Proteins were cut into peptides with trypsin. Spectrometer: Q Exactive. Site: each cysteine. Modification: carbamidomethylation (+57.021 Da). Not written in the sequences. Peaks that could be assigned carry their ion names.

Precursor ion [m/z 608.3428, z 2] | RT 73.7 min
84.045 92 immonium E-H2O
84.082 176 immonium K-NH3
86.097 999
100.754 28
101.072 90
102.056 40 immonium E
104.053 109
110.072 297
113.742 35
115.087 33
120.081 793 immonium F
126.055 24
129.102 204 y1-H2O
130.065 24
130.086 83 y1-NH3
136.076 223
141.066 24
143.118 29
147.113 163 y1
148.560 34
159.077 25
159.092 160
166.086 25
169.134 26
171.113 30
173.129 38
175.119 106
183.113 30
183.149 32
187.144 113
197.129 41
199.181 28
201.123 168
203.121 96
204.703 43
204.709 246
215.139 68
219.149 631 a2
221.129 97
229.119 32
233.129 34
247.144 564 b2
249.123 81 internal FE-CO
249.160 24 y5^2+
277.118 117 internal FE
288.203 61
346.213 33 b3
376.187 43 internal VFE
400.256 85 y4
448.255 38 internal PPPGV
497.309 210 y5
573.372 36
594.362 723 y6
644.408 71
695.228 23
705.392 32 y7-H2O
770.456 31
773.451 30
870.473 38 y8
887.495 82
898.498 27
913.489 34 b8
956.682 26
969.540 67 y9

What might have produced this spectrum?
1. VFVFEPPPGVK - confident

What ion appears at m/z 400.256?
The ion observed at m/z 400.256 is y4. It represents the last 4 residues (PGVK), charge 1+.